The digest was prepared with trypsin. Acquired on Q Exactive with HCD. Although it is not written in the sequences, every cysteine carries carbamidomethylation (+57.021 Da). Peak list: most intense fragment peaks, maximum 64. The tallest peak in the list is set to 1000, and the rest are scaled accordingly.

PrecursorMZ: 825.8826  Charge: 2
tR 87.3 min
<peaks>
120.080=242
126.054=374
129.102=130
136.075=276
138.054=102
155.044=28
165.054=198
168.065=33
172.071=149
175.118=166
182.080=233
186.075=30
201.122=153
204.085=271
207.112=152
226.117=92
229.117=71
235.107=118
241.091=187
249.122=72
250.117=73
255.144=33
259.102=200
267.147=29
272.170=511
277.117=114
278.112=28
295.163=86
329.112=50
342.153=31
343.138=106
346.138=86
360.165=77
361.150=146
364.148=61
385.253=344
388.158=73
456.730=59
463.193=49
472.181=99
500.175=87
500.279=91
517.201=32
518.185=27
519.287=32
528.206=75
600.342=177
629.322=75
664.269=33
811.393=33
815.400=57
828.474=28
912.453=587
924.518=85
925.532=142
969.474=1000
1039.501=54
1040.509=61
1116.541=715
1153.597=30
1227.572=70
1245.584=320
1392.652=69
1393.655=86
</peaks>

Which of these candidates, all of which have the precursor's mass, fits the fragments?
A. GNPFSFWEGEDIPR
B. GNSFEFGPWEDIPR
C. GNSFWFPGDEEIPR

B. Matched fragment ions of the b and y series: 7 for A, 14 for B and 10 for C.

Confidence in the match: confident
Annotation: 120.080 [F immonium]; 155.044 [b2-NH3]; 172.071 [b2]; 175.118 [y1]; 201.122 [int(DI-CO)]; 207.112 [int(SF-CO)]; 229.117 [int(DI)]; 235.107 [int(SF)]; 241.091 [b3-H2O]; 249.122 [int(FE-CO)]; 255.144 [y2-NH3]; 259.102 [b3]; 272.170 [y2]; 277.117 [int(FE)]; 346.138 [int(SFE-H2O)]; 364.148 [int(SFE)]; 385.253 [y3]; 388.158 [b4-H2O]; 456.730 [y7++]; 500.279 [y4]; 517.201 [b5-H2O]; 518.185 [b5-NH3]; 528.206 [int(PWED)]; 629.322 [y5]; 664.269 [b6-H2O]; 815.400 [y6]; 912.453 [y7]; 969.474 [y8]; 1116.541 [y9]; 1227.572 [y10-H2O]; 1245.584 [y10]; 1392.652 [y11]; 1393.655 [y11 isotope]